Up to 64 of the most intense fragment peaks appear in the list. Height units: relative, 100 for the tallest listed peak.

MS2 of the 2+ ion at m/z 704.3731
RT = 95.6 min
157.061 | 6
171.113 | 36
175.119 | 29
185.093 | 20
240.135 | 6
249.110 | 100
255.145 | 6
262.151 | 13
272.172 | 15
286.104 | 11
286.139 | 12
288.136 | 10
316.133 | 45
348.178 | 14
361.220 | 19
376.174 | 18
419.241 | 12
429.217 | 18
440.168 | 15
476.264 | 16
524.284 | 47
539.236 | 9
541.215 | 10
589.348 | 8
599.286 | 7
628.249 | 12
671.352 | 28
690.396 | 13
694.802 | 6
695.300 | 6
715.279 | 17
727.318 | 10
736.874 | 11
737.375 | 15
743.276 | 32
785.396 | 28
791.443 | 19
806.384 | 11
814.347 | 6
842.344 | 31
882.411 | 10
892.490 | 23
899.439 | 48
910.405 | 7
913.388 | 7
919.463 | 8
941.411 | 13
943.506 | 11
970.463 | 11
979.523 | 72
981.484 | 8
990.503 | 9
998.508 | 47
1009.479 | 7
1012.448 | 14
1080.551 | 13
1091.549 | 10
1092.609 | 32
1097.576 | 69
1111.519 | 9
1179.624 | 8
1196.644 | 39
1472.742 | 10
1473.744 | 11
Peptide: [+42.0106]-AAMLSTTTIGFPR (probable)
Formula: C62H102N16O19S
Calculated mass: 1406.7228 Da
Mass error: +6.3 ppm
Explained intensity: 28%
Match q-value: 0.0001
Protein: 5-methyltetrahydropteroyltriglutamate--homocysteine S-methyltransferase (CHLRE_03g180750v5, A8JH37)
Taxon: Chlamydomonas reinhardtii
Fragment matches:
175.119	y1+
185.093	b2+
255.145	y2-NH3+
272.172	y2+
288.136	a3+
316.133	b3+
419.241	y3+
429.217	b4+
476.264	y4+
589.348	y5+
599.286	b6-H2O+
690.396	y6+
791.443	y7+
892.490	y8+
979.523	y9+
1092.609	y10+

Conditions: Sampled organism(s): Chlamydomonas reinhardtii. The proteins were cleaved with trypsin. Spectra from Orbitrap Exploris 480.